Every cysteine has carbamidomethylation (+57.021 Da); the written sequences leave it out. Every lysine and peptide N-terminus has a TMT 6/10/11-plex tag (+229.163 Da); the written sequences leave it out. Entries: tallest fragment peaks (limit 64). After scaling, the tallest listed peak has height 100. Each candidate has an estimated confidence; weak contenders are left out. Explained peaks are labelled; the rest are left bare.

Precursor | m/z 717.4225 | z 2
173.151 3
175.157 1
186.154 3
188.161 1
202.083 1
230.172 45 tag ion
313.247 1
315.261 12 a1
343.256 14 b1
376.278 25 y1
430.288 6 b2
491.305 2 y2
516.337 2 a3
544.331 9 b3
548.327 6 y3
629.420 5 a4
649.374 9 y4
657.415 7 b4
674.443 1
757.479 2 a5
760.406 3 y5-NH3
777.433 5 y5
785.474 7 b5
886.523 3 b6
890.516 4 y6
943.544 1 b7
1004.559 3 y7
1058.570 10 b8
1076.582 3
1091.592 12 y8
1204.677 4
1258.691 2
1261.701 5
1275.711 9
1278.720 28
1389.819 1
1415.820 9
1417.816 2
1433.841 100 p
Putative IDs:
- ISNLQTGDK (near certain, 99%)
Modifications: only the fixed ones
Molecular formula: C56[13C]8H110N14[15N]2O20
Calculated monoisotopic mass: 1432.8291 Da
Precursor error: +0.9 ppm
Explained intensity: 79%
Bond coverage: 8 of 8
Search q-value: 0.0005
Species: Cupriavidus necator
Stretches of unproven order: none

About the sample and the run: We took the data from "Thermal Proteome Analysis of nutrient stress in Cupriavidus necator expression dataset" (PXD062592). Organism(s): Cupriavidus necator H16. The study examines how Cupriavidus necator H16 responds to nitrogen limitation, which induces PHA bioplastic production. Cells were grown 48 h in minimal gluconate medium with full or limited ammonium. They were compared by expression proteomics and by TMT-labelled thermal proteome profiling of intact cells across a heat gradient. Experimental condition: strain: H16; material: cells. Digestion was done with trypsin. Instrument used: Q Exactive. Note that fragments of known charge are reported as if singly charged.